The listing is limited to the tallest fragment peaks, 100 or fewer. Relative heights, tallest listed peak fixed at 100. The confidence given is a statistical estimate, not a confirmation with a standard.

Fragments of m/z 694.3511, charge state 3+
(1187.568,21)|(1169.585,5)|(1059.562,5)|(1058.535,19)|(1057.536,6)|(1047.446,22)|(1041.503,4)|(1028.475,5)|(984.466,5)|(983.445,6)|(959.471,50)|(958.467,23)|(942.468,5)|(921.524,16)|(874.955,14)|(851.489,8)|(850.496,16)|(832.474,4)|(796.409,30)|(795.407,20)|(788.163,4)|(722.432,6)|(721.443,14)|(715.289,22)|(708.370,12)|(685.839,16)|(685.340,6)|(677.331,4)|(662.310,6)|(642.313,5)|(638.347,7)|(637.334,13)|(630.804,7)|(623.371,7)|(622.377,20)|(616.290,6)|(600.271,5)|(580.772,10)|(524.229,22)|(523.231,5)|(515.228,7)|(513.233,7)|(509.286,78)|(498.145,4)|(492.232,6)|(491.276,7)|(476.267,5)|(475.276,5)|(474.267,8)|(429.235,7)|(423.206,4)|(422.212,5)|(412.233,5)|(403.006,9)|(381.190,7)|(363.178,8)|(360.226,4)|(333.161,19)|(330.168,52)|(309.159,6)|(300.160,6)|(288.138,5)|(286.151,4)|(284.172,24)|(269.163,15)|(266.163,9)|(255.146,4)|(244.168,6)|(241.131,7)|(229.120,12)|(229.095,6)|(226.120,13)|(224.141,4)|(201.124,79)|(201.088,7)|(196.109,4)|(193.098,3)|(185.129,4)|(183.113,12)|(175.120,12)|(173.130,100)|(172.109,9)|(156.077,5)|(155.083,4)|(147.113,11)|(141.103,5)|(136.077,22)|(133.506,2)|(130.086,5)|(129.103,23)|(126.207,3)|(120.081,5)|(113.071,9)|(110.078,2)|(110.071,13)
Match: M[Oxidation]K[Carbamidomethyl]PGATGESDLAEVLPQHK (low) or [Carbamidomethyl]-M[Oxidation]KPGATGESDLAEVLPQHK (very low)
The fragments leave the site open.
Peak assignments, taking the likeliest candidate:
147.11	y1 +K
284.17	y2 +H
412.23	y3 +Q
509.29	y4 +P
255.15	y4²⁺
622.38	y5 +L
721.44	y6 +V
850.50	y7 +E
921.52	y8 +A
874.96	y17²⁺
333.16	b2 +M[Oxidation]K[Carbamidomethyl]
330.17	b6²⁺
423.21	b8²⁺ +GE
1047.45	b10 +SD
524.23	b10²⁺
580.77	b11²⁺ +L
616.29	b12²⁺ +A
129.10	y1-H2O
130.09	y1-NH3
266.16	y2-H2O
491.28	y4-H2O
832.47	y7-H2O
269.16	b2-CH4SO
983.45	b10-CH4SO
515.23	b10-H2O²⁺
959.47	b18-NH3²⁺
226.12	int. PGA
300.16	int. DLA
363.18	int. PQH
476.27	int. LPQH
513.23	int. PGATGE
110.07	imm(H)

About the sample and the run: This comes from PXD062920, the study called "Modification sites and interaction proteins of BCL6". organism=Homo sapiens. Recorded for this sample: material: BCL6 immunocomplex gel band; extract: BCL6 immunoprecipitation, in-gel trypsin digest; treatment: bait: BCL6. Peptides were generated by digestion with trypsin. Fragmentation: HCD; instrument: Orbitrap Fusion Lumos.